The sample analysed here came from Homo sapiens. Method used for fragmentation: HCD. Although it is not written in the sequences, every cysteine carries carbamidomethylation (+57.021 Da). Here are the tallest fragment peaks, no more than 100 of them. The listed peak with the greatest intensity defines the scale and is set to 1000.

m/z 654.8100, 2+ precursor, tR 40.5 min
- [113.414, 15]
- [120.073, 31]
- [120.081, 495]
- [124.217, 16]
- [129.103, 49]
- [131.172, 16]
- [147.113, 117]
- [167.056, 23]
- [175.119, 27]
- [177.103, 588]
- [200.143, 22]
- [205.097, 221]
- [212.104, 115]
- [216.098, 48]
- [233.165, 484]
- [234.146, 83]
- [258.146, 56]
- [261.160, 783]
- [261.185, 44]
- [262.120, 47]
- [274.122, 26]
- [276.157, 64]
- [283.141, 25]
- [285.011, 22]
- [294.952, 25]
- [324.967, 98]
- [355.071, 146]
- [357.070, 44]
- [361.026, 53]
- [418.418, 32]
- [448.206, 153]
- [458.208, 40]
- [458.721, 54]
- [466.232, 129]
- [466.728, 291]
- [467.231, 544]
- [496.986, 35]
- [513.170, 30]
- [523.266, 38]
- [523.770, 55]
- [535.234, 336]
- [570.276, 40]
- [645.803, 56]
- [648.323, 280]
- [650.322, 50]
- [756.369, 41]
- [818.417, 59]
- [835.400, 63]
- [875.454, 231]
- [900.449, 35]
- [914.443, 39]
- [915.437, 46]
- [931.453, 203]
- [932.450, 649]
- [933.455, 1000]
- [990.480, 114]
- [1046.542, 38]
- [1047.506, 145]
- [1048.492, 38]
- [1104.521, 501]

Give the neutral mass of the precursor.
The neutral mass is 1307.605 Da, from (m/z − 1.00728) × 2.

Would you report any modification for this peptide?
Yes. The peptide carries the following: deamidation on N12.

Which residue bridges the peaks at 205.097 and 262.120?
The gap equals 57.023 and corresponds to glycine (G), which has a residue mass of 57.021.

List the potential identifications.
FGGGDGGLLSGN[+0.9840]EK 99%

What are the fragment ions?
120.081 -> imm F | 129.103 -> y1-H2O | 147.113 -> y1 | 177.103 -> a2 | 205.097 -> b2 | 258.146 -> y2-H2O | 262.120 -> b3 | 276.157 -> y2 | 448.206 -> y4 | 535.234 -> y5 | 645.803 -> parent-H2O++ | 648.323 -> y6 | 756.369 -> b9-H2O | 875.454 -> y9 | 990.480 -> y10 | 1047.506 -> y11 | 1104.521 -> y12

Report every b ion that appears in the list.
b2 and b3.

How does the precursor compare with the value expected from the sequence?
The calculated m/z equals 654.8070; accordingly, the error equals +4.6 ppm.

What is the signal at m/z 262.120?
m/z 262.120 is assigned as b3, that is, the first 3 residues (FGG), charge 1+.

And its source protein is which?
Keratin, type I cytoskeletal 15 (KRT15, P19012), residues 93 to 106.